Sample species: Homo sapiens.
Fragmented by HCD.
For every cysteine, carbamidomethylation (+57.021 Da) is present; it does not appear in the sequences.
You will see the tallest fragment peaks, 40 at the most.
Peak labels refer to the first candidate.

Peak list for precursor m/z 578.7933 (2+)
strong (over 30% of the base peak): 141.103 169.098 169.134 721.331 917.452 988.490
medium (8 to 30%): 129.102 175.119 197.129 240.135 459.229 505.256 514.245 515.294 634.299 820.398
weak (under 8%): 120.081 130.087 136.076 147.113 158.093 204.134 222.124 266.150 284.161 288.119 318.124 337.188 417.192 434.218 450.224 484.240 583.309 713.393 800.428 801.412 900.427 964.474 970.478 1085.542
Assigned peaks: y1 at 175.119, y3 at 434.218, y4 at 505.256, y5 at 634.299, y6 at 721.331, y7 at 820.398, y8 at 917.452, y8 2+ at 459.229, y9 at 988.490, y10 at 1085.542, b2 at 169.098, b3 at 240.135, b4 at 337.188, y1-NH3 at 158.093, y2-NH3 at 318.124, y3-NH3 at 417.192, y8-NH3 at 900.427, y8-H2O 2+ at 450.224, y9-H2O at 970.478, b3-H2O at 222.124, a2 at 141.103, int(PV-CO) at 169.134, int(PV) at 197.129, int(PAP) at 266.150, int(PVS) at 284.161, int(SEA) at 288.119, int(PVSEA) at 484.240, int(PVSEAV) at 583.309
Assignment: APAPVSEAVCR
Match confidence: secure, 99%
Modifications: only the fixed ones
Elemental formula: C48H81N15O16S
Theoretical neutral mass: 1155.5706 Da
Error: +1.2 ppm
Explained intensity: 87%
Backbone bonds with an ion: 9 of 10
Taxon: Homo sapiens
Precursor neutral mass: 1155.572 Da